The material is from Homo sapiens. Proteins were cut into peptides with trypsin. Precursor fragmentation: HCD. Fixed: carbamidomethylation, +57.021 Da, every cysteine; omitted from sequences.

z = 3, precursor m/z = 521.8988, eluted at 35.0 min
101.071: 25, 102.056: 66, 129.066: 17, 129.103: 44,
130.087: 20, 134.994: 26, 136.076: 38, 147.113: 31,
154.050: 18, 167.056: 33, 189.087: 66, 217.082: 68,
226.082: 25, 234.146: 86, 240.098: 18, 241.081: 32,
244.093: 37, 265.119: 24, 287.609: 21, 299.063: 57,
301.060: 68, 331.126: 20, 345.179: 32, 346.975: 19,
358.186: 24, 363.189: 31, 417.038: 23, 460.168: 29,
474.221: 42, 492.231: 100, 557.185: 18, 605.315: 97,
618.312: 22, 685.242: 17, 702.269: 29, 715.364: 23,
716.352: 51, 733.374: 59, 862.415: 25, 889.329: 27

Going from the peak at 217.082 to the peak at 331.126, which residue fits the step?
Here the gap is 114.044, a match for asparagine (N) with its residue mass of 114.043.

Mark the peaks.
147.113 y_1 | 234.146 y_2 | 363.189 y_3 | 492.231 y_4 | 605.315 y_5 | 733.374 y_6 | 862.415 y_7 | 217.082 b_2 | 331.126 b_3 | 460.168 b_4 | 702.269 b_6 | 129.103 y_1-H2O | 130.087 y_1-NH3 | 345.179 y_3-H2O | 474.221 y_4-H2O | 715.364 y_6-H2O | 716.352 y_6-NH3 | 358.186 y_6-H2O++ | 557.185 b_5-NH3 | 685.242 b_6-NH3 | 189.087 a_2 | 226.082 internal EN-H2O | 244.093 internal EN | 101.071 imm. Q | 102.056 imm. E

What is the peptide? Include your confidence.
SENENQEQIEESK, probability 99%

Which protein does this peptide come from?
Protein disulfide-isomerase TMX3 (TMX3, Q96JJ7), residues 415 to 427.

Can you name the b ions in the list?
b2, b3, b4 and b6.